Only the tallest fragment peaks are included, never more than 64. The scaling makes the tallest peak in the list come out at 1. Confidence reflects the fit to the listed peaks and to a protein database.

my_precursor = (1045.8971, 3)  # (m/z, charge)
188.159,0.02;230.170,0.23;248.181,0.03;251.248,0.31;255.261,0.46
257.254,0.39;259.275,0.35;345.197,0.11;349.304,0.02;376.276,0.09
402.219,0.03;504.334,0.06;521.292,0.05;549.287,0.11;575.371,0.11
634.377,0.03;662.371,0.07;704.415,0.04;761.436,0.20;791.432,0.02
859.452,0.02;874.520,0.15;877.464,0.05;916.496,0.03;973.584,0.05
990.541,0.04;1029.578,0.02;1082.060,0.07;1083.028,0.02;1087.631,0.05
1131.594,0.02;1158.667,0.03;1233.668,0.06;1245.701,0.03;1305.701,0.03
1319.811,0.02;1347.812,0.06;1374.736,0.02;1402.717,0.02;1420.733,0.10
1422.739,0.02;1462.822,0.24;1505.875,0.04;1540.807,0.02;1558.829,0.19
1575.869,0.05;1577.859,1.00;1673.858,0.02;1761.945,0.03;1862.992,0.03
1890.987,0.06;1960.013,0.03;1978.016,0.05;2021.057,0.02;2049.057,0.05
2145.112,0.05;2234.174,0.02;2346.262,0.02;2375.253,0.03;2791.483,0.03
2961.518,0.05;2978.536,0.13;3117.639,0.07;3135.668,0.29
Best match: (+229.16)-N(+0.98)GFIQSLK(+229.16)DDPSQ(+0.98)SANVLGEAQK(+229.16)
Reliability: 0.99
PTMs: a TMT 6/10/11-plex tag on the N-terminus, deamidation on N1, a TMT 6/10/11-plex tag on K8, deamidation on Q13 and a TMT 6/10/11-plex tag on K23; Formula: C128[13C]12H226N31[15N]3O46; Theoretical neutral mass: 3134.6704 Da; Cleavages seen: 21 of 22; Protein: Immunoglobulin G-binding protein A (spa, P38507); Residues: 62-84; Taxon: Staphylococcus aureus; Precursor neutral mass: 3134.669 Da; Order not fixed by the main ion series: P11-S12
Fragment annotation: b10 = 1577.859; precursor = 3135.668; b9 = 1462.822; intact tag = 230.170; y5 = 761.436; y13 = 1558.829; y6 = 874.520; b1 = 345.197; y3 = 575.371; b3 = 549.287; y1 = 376.276; b4 = 662.371; b16 2+ = 1082.060; y2 = 504.334; b8 = 1347.812; b13 = 1890.987; a3 = 521.292; y8 = 1087.631; b6 = 877.464; y7 = 973.584; b14 = 1978.016; b15 = 2049.057; b7 = 990.541; y4 = 704.415; a13 = 1862.992; y22 = 2791.483; y10 = 1245.701; b18 = 2375.253; b2 = 402.219; b12 = 1761.945; y9 = 1158.667; b14-H2O = 1960.013; a4 = 634.377; y14 = 1673.858; a15 = 2021.057; y18 = 2346.262; y13-H2O = 1540.807; b17 2+ = 1131.594; y11 = 1374.736; a8 = 1319.811; b6-H2O = 859.452

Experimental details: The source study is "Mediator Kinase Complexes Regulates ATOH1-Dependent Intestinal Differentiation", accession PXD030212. Sample source (organism): Mus musculus. Peptides were produced with trypsin as the protease. Instrument for these spectra: Orbitrap Exploris 480.